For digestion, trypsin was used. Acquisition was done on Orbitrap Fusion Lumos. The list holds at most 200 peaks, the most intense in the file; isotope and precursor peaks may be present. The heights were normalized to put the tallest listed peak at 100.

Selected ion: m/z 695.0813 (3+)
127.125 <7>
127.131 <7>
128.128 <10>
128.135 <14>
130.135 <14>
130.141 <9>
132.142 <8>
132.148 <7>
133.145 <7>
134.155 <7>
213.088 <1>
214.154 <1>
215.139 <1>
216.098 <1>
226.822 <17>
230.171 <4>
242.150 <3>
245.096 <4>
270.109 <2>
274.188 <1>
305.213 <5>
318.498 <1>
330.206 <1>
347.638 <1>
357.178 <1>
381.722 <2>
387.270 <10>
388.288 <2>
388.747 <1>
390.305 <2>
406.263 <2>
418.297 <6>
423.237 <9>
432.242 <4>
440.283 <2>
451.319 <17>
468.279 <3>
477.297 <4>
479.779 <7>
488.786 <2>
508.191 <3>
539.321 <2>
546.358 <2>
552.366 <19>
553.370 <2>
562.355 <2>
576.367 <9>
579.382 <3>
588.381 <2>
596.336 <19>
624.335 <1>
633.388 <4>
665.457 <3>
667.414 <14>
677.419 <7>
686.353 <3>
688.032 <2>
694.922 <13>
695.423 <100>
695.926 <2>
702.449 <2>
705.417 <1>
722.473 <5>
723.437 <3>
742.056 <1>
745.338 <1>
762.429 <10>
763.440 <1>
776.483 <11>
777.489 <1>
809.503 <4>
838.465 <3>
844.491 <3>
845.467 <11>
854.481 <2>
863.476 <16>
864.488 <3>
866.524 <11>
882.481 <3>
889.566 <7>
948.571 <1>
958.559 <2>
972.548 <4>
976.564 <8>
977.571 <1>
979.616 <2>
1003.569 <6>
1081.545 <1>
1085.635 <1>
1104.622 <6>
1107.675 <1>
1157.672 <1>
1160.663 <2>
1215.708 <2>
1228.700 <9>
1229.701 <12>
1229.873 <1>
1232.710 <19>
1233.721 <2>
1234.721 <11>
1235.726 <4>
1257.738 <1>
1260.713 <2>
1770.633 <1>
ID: (+304.21)-TAVGQ(+0.98)TIQIGSGITK(+304.21), 99%
Calculated monoisotopic mass: 2082.2182 Da
Precursor mass error: +1.9 ppm
Backbone bonds with an ion: 14 of 14
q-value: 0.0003
Neutral mass: 2082.222 Da
Order not shown by the fragments: none
Peak assignments: 451.319 [y1], 552.366 [y2], 665.457 [y3], 722.473 [y4], 809.503 [y5], 866.524 [y6], 979.616 [y7], 1107.675 [y8], 406.263 [b1], 477.297 [b2], 576.367 [b3], 633.388 [b4], 762.429 [b5], 863.476 [b6], 976.564 [b7], 1104.622 [b8], 845.467 [b6-H2O], 958.559 [b7-H2O], 948.571 [a7], 357.178 [int(AVGQ(+0.98))], 305.213 [intact tag], 127.125 [reporter ion], 127.131 [reporter ion], 128.128 [reporter ion], 128.135 [reporter ion], 130.135 [reporter ion], 130.141 [reporter ion], 132.142 [reporter ion], 132.148 [reporter ion], 133.145 [reporter ion], 134.155 [reporter ion], 553.370 [y2 isotope], 763.440 [b5 isotope], 977.571 [b7 isotope]